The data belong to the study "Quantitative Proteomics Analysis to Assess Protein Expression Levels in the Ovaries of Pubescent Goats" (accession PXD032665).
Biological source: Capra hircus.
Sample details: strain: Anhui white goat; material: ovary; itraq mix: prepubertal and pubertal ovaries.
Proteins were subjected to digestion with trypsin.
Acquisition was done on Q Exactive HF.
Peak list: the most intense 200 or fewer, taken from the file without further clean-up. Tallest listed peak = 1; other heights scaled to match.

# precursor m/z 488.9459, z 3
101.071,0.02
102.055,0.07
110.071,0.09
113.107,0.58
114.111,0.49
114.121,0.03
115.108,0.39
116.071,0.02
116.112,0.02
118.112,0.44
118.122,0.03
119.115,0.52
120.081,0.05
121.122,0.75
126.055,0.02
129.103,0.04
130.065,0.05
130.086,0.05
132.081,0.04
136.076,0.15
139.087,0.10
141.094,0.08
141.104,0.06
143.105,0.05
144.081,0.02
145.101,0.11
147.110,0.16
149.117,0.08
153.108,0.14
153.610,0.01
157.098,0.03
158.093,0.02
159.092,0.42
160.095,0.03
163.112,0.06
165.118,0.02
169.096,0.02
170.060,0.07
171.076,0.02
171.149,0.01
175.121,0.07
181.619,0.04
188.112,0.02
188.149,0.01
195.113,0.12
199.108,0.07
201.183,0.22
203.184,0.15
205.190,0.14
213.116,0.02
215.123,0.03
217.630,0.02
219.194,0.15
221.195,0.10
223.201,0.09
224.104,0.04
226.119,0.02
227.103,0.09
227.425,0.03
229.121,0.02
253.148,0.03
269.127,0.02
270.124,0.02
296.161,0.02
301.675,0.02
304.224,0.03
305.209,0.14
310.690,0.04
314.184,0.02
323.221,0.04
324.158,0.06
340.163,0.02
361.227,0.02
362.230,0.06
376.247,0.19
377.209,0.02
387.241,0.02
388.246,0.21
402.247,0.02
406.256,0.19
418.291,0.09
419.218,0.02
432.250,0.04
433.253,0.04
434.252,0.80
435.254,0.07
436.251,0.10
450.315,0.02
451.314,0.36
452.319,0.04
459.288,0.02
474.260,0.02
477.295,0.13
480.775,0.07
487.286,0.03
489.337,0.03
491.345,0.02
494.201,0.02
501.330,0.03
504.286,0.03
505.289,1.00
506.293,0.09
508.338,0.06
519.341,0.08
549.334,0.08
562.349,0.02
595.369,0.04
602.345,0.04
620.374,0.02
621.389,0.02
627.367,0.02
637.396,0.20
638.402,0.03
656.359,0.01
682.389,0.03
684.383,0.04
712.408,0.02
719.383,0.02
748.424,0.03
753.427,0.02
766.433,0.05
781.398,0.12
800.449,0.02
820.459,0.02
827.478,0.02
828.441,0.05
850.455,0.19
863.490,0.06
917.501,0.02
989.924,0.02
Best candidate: (itraq8)-EAPPEWK(itraq8), probability 0.99
PTMs: an iTRAQ 8-plex tag on the N-terminus and an iTRAQ 8-plex tag on K7; Calculated mass: 1463.8234 Da; Precursor mass error: -5.1 ppm; Bond coverage: 6 of 6; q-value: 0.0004; Neutral mass: 1463.816 Da; Residues the ladder does not order: none
Peak annotations: imm. E (102.055); tag reporter (113.107); tag reporter (114.111); tag reporter (114.121); tag reporter (115.108); tag reporter (116.112); tag reporter (118.112); tag reporter (118.122); tag reporter (119.115); tag reporter (121.122); internal AP-CO (141.104); imm. W (159.092); imm. W M+1 (160.095); internal AP (169.096); internal PP (195.113); internal PE-CO (199.108); internal PE (227.103); y2-NH3(2+) (310.690); a1 (406.256); y4(2+) (432.250); b1 (434.252); b1 M+1 (435.254); y1 (451.314); y1 M+1 (452.319); a2 (477.295); y5(2+) (480.775); b2-H2O (487.286); b2 (505.289); b2 M+1 (506.293); b3 (602.345); y2-NH3 (620.374); y2 (637.396); y2 M+1 (638.402); y3-H2O (748.424); y3 (766.433); a5 (800.449); b5 (828.441); y4 (863.490)